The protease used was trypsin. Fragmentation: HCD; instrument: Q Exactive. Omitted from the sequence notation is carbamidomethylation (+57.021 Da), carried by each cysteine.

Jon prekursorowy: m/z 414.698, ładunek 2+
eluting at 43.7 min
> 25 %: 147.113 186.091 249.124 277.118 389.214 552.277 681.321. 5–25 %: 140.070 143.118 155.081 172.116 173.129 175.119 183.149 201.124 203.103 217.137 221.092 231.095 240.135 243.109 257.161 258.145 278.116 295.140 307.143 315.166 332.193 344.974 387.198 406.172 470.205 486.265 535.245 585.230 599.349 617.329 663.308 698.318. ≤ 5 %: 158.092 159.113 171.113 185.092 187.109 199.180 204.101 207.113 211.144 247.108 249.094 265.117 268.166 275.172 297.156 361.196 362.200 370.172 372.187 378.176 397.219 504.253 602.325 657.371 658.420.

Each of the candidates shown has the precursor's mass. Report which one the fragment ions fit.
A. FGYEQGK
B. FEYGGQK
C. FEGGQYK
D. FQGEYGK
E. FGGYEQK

Candidate B. The matched b and y ions number 3 for A, 7 for B, 4 for C, 2 for D and 3 for E.

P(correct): 99%
Matched peaks: a2 at 249.12; y5 at 552.28; y4 at 389.21; y6 at 681.32; b2 at 277.12; y1 at 147.11; y3 at 332.19; y6-H2O at 663.31; internal YGGQ at 406.17; internal YG at 221.09; y2-NH3 at 258.15; y2-H2O at 257.16; internal GGQ at 243.11; y3-NH3 at 315.17; y4-NH3 at 372.19; y2 at 275.17